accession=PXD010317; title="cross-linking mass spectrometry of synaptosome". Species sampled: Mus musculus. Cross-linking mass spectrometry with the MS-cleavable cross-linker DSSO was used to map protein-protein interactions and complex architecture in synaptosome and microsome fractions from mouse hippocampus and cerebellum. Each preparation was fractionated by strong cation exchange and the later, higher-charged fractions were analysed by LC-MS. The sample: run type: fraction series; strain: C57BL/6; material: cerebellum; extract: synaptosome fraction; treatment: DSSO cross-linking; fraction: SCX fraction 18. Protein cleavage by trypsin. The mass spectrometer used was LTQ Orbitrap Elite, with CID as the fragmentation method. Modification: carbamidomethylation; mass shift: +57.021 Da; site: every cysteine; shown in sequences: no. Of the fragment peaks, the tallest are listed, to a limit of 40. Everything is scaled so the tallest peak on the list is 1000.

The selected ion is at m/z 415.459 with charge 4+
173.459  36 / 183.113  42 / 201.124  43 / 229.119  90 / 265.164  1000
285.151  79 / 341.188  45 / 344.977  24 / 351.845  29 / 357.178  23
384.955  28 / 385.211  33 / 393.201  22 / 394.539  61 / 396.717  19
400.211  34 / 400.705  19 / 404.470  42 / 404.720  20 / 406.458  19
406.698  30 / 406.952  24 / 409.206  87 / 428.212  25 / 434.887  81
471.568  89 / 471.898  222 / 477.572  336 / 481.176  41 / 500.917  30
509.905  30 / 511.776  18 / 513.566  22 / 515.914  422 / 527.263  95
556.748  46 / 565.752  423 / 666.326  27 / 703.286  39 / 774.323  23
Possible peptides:
  LDQAGSAKEDDTRPR [90%]
PTMs: none | Theoretical neutral mass: 1657.8020 Da | Bond coverage: 5 of 14 | From protein: WASP family, member 3 (Wasf3, A0A571BF78) | Protein's organism: Mus musculus | Residues the ladder does not order: G5-D11, T12-R15
Assignments:
265.164  y4++
434.887  y12+++
477.572  y13+++
515.914  y14+++
229.119  b2
357.178  b3
428.212  b4
565.752  b11++
556.748  b11-H2O++
201.124  a2